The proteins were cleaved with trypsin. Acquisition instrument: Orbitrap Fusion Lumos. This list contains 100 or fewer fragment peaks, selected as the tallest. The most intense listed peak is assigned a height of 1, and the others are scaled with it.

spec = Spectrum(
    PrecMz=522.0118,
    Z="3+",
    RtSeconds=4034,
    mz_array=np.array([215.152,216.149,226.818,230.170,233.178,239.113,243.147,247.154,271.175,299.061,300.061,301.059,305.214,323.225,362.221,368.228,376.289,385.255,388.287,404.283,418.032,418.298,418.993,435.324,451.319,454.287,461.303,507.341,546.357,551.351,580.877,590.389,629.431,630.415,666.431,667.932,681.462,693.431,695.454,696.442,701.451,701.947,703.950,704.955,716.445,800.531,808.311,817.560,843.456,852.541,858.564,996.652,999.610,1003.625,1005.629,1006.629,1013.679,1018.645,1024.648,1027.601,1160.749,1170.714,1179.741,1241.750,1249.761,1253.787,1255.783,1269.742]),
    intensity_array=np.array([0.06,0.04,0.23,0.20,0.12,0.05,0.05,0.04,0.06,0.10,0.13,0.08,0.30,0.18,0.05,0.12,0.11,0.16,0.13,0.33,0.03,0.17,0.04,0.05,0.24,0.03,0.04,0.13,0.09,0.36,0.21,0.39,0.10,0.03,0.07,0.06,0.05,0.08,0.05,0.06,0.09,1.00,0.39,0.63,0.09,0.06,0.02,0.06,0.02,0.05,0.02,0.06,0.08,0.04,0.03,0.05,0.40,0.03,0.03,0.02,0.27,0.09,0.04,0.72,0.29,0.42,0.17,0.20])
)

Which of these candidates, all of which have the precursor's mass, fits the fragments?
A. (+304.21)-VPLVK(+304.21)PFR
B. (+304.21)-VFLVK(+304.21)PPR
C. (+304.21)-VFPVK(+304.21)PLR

The peptide is (+304.21)-VFPVK(+304.21)PLR (C).

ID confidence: almost certain
Peak assignments:
m/z 271.175: y2-NH3
m/z 305.214: tag ion
m/z 368.228: y3-NH3
m/z 376.289: a1
m/z 385.255: y3
m/z 404.283: b1
m/z 507.341: y6++
m/z 551.351: b2
m/z 580.877: y7++
m/z 590.389: b5++
m/z 629.431: int. PVK(+304.21)
m/z 695.454: b7++
m/z 800.531: y4-NH3
m/z 817.560: y4
m/z 996.652: y6-NH3
m/z 1013.679: y6
m/z 1160.749: y7